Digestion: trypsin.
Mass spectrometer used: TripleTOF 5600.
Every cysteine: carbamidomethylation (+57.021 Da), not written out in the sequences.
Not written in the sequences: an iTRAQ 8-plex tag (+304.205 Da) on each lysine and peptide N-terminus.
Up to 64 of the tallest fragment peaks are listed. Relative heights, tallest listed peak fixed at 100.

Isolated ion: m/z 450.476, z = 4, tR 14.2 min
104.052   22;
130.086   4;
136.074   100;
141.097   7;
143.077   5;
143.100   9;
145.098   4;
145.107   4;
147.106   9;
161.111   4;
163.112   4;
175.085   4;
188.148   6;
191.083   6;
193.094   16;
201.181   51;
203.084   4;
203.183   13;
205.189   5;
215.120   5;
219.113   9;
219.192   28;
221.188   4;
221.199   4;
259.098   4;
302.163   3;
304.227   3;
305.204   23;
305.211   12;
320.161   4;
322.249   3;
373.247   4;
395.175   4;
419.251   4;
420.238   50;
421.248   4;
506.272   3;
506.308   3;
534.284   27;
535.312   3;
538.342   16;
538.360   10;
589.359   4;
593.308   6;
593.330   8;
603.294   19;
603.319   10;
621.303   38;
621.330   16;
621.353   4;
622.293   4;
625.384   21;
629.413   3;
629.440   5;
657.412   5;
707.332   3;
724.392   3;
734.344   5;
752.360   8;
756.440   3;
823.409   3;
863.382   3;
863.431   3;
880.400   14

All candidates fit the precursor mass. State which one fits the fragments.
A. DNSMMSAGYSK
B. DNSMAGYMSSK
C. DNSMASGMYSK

Selected: B, DNSMAGYMSSK. Matched b and y ion counts: 5 for A, 7 for B and 5 for C.

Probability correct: 99%
What each peak is:
538.342	y(2)
625.384	y(3)
420.238	b(1)
534.284	b(2)
621.303	b(3)
752.360	b(4)
880.400	b(6)
603.294	b(3)-18
734.344	b(4)-18
863.382	b(6)-17
593.330	a(3)
203.084	internal MA
104.052	immonium M
136.074	immonium Y
305.211	tag ion